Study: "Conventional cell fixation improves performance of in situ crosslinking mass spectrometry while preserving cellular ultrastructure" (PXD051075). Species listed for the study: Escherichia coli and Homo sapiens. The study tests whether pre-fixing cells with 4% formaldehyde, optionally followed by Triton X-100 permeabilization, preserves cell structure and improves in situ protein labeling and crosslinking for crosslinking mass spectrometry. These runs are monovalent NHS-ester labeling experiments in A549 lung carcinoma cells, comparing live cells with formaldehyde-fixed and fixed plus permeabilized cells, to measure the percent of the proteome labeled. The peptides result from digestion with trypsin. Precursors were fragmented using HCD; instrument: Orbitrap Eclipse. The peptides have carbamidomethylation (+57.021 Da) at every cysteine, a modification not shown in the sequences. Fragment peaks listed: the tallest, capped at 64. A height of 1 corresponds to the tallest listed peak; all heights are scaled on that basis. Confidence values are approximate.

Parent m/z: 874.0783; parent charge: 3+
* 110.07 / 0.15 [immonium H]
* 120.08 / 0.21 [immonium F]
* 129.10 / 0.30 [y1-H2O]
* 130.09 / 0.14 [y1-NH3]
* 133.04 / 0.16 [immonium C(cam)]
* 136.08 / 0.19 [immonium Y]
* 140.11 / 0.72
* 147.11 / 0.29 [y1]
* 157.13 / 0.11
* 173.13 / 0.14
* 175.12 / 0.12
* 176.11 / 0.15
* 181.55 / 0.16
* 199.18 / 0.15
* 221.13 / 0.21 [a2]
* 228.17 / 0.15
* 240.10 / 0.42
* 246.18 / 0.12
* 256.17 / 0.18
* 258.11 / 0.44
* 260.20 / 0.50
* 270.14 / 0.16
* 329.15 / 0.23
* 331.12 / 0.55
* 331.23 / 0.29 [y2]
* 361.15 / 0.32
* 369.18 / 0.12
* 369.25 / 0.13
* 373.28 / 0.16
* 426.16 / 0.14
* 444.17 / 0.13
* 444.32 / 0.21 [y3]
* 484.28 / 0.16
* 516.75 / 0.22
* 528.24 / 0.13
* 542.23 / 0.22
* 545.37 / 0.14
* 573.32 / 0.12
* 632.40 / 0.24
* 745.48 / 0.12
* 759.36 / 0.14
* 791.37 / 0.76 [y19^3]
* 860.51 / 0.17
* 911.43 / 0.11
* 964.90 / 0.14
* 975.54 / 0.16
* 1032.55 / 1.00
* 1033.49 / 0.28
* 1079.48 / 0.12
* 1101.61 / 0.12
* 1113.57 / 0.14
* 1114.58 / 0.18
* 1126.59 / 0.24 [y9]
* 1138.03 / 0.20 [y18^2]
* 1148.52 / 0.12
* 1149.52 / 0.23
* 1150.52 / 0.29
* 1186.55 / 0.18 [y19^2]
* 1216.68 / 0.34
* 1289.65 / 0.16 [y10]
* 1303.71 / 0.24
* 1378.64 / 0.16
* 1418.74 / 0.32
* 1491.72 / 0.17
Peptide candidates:
- FTPPLEDSCFHYGFNSNYLK(+56.03)K [0.40]
- other [0.60]